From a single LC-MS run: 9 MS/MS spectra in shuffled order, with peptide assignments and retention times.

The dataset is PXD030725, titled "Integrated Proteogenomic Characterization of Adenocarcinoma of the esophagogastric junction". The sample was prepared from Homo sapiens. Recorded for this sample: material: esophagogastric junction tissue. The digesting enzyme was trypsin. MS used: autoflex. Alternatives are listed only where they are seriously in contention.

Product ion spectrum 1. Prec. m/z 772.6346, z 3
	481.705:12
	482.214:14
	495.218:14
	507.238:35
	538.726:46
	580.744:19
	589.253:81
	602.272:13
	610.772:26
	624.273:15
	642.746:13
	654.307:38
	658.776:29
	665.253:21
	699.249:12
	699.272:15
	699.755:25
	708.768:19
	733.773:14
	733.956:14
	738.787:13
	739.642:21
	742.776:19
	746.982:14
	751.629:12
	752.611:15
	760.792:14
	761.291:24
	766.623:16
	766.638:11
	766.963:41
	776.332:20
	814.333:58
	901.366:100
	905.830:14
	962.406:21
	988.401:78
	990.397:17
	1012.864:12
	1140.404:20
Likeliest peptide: DELHHSGWNTC(triox)SSC(cam)FGDSTK (prob. 90%)
Peaks accounted for: 481.705 -> b8(2+), 495.218 -> b4, 507.238 -> y5, 538.726 -> b9(2+), 580.744 -> b10-NH3(2+), 589.253 -> b10(2+), 654.307 -> y6, 699.249 -> b12-H2O(2+), 699.755 -> b12-NH3(2+), 742.776 -> b13-H2O(2+), 766.638 -> precursor-H2O(3+), 766.963 -> precursor-NH3(3+), 776.332 -> b7, 814.333 -> y7, 901.366 -> y8, 962.406 -> b8, 988.401 -> y9
Eluted at 29.6 min

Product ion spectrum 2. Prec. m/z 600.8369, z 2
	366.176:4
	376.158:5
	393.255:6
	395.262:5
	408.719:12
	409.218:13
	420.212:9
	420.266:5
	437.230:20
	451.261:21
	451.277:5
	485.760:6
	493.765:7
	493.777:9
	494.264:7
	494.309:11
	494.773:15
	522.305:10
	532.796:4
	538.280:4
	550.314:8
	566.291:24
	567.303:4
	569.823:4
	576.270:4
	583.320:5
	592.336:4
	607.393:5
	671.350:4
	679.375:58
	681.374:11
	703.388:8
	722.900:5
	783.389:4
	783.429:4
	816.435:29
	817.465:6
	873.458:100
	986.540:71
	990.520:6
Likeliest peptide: TLLGHLDYIR (prob. 99%)
Peaks accounted for: 366.176 -> int HLD, 408.719 -> y6(2+), 437.230 -> y7(2+), 451.261 -> y3, 493.777 -> y8(2+), 494.309 -> a5, 522.305 -> b5, 550.314 -> y9(2+), 566.291 -> y4, 592.336 -> precursor-NH3(2+), 679.375 -> y5, 816.435 -> y6, 873.458 -> y7, 986.540 -> y8
Eluted at 46.5 min

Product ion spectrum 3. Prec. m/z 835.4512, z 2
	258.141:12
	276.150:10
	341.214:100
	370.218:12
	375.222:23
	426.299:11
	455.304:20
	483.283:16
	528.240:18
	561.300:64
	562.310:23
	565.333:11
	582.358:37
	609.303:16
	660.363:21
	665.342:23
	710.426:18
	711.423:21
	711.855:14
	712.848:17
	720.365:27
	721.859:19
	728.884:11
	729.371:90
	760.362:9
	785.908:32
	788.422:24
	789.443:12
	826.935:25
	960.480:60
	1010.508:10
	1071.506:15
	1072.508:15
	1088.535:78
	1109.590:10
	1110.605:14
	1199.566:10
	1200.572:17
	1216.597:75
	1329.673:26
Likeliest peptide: VLQLQQGDQVWVEK (prob. 99%)
Peaks accounted for: 258.141 -> y2-H2O, 276.150 -> y2, 341.214 -> b3, 375.222 -> y3, 561.300 -> y4, 565.333 -> b5-NH3, 582.358 -> b5, 660.363 -> y5, 665.342 -> y11(2+), 710.426 -> b6, 720.365 -> y12-H2O(2+), 729.371 -> y12(2+), 785.908 -> y13(2+), 788.422 -> y6, 826.935 -> precursor-NH3(2+), 960.480 -> y8, 1010.508 -> b9, 1071.506 -> y9-NH3, 1072.508 -> y9-NH3 M+1, 1088.535 -> y9, 1109.590 -> b10, 1199.566 -> y10-NH3, 1216.597 -> y10, 1329.673 -> y11
Eluted at 50.2 min

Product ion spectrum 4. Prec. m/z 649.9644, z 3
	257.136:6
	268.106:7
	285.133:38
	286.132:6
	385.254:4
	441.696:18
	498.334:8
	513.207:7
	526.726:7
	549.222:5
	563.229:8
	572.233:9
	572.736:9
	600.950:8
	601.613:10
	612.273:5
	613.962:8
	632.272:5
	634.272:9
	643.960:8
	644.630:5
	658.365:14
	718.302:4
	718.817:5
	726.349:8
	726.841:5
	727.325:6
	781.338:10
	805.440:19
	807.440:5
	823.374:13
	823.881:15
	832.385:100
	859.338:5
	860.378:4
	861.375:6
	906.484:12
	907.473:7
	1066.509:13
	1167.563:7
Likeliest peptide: FHPDHFTC(cam)TFC(cam)LRPL (prob. 99%)
Peaks accounted for: 257.136 -> a2, 285.133 -> b2, 385.254 -> y3, 441.696 -> b7(2+), 498.334 -> y4, 563.229 -> b9-H2O(2+), 572.233 -> b9(2+), 572.736 -> b9(2+) M+1, 600.950 -> y14(3+), 634.272 -> b5, 643.960 -> precursor-H2O(3+), 658.365 -> y5, 726.349 -> y11(2+), 781.338 -> b6, 805.440 -> y6, 823.374 -> y13-H2O(2+), 823.881 -> y13-NH3(2+), 832.385 -> y13(2+), 860.378 -> b13(2+), 906.484 -> y7, 1066.509 -> y8, 1167.563 -> y9
Eluted at 55.5 min

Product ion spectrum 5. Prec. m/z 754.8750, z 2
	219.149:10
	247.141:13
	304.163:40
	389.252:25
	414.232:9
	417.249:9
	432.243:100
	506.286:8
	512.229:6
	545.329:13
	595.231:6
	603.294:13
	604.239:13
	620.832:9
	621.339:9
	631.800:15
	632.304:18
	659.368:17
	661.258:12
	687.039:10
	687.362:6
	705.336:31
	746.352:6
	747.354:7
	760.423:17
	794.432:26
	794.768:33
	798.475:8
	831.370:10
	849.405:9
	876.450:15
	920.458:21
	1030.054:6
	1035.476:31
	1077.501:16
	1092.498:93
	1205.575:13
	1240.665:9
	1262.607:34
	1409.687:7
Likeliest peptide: VFGIGDC(cam)TNLPTSK (prob. 99%)
Peaks accounted for: 219.149 -> a2, 247.141 -> b2, 304.163 -> b3, 389.252 -> a4, 414.232 -> y4-H2O, 417.249 -> b4, 432.243 -> y4, 545.329 -> y5, 603.294 -> y11(2+), 631.800 -> y12(2+), 632.304 -> y12(2+) M+1, 659.368 -> y6, 705.336 -> y13(2+), 746.352 -> precursor-NH3(2+), 760.423 -> y7, 920.458 -> y8, 1035.476 -> y9, 1077.501 -> b10, 1092.498 -> y10, 1205.575 -> y11, 1262.607 -> y12, 1409.687 -> y13
Eluted at 49.3 min

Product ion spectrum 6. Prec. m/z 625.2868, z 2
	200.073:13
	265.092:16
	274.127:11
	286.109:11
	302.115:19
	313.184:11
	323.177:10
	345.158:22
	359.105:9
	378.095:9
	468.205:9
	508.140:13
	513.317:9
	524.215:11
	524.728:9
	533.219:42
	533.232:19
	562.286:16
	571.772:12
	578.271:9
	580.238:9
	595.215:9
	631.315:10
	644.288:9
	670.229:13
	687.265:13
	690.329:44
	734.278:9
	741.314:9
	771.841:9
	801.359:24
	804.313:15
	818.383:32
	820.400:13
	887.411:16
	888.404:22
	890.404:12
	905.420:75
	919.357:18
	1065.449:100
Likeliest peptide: ALC(cam)SQEDIADK (prob. 99%)
Peaks accounted for: 345.158 -> b3, 533.232 -> y9(2+), 690.329 -> y6, 801.359 -> y7-NH3, 804.313 -> b7, 818.383 -> y7, 887.411 -> y8-H2O, 905.420 -> y8, 1065.449 -> y9
Eluted at 15.7 min

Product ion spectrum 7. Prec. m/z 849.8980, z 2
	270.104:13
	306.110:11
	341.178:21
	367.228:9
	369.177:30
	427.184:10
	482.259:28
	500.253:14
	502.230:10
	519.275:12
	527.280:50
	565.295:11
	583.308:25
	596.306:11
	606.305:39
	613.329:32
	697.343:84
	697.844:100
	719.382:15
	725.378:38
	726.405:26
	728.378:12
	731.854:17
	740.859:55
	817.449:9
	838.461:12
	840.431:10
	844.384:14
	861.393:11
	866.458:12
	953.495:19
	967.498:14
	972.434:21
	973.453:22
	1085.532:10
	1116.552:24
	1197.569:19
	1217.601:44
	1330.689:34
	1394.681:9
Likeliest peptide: SMSPVDDTFISGSLDK (prob. 99%)
Peaks accounted for: 306.110 -> b3, 502.230 -> b5, 519.275 -> y5, 606.305 -> y6, 697.343 -> y13(2+), 697.844 -> y13(2+) M+1, 719.382 -> y7, 731.854 -> y14-H2O(2+), 740.859 -> y14(2+), 866.458 -> y8, 967.498 -> y9, 1197.569 -> y11
Eluted at 57.5 min

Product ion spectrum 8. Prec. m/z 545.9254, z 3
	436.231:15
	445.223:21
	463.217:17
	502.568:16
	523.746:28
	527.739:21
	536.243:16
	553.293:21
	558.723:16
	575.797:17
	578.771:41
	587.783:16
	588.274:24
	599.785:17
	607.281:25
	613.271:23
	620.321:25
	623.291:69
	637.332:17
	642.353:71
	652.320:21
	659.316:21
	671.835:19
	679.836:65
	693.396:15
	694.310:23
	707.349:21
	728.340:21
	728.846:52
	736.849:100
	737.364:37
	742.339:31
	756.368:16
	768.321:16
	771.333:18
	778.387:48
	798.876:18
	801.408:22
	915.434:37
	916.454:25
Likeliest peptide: YNLAQMHASGTGVMR (prob. 99%)
Peaks accounted for: 445.223 -> y4-NH3, 523.746 -> y10(2+), 578.771 -> b11-H2O(2+), 587.783 -> y11(2+), 607.281 -> b12-H2O(2+), 620.321 -> y6, 623.291 -> y12(2+), 679.836 -> y13(2+), 707.349 -> y7, 728.340 -> y14-NH3(2+), 736.849 -> y14(2+), 778.387 -> y8, 915.434 -> y9
Eluted at 31.2 min

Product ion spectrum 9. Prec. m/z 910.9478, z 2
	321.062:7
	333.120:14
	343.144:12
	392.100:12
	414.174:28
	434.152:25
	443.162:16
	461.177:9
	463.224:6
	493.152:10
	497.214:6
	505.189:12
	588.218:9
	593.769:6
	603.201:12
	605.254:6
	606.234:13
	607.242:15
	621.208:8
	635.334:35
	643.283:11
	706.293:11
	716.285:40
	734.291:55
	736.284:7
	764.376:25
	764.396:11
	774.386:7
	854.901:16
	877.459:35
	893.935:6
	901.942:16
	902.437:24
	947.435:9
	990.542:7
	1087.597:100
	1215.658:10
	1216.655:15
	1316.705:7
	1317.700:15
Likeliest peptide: LC(cam)C(cam)ATQPIIESSSNIK (prob. 99%)
Peaks accounted for: 333.120 -> int C(cam)AT, 434.152 -> b3, 461.177 -> int C(cam)ATQ, 493.152 -> int C(cam)C(cam)AT, 505.189 -> b4, 588.218 -> b5-H2O, 606.234 -> b5, 635.334 -> y6, 716.285 -> b6-H2O, 734.291 -> b6, 764.376 -> y7, 774.386 -> y14(2+), 877.459 -> y8, 901.942 -> precursor-H2O(2+), 902.437 -> precursor-NH3(2+), 990.542 -> y9, 1087.597 -> y10, 1215.658 -> y11, 1216.655 -> y11 M+1, 1316.705 -> y12
Eluted at 37.5 min